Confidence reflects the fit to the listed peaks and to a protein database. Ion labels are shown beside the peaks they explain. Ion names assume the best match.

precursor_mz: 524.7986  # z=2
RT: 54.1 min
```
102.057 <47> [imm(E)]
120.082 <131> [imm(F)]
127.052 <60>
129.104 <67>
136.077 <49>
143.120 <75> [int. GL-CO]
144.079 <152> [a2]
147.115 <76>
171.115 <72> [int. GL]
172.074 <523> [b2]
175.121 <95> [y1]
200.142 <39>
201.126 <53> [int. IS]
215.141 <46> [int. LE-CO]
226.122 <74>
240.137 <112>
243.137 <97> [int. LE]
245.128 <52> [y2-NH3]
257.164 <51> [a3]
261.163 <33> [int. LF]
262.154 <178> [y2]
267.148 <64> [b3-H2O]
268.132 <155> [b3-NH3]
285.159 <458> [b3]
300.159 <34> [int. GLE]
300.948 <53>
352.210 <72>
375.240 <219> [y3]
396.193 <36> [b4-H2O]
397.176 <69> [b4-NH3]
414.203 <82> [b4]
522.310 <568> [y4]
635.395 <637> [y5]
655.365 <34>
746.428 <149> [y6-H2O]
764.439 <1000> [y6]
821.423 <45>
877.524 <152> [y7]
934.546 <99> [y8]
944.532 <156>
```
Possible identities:
- NGLELFISR (confidence 99%)
Modifications: none
Elemental formula: C47H77N13O14
Share of listed intensity explained: 86%
Bonds covered: 8 of 8
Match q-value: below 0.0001
Precursor neutral mass: 1047.583 Da
Stretches of unproven order: none

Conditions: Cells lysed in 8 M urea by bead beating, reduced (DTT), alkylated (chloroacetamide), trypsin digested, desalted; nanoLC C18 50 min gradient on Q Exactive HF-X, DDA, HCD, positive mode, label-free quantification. Conditions of this sample: material: bacterial cells; medium: meat simulation medium; time: exponential growth phase. enzyme=trypsin. Spectra from Q Exactive HF-X, fragmentation method HCD.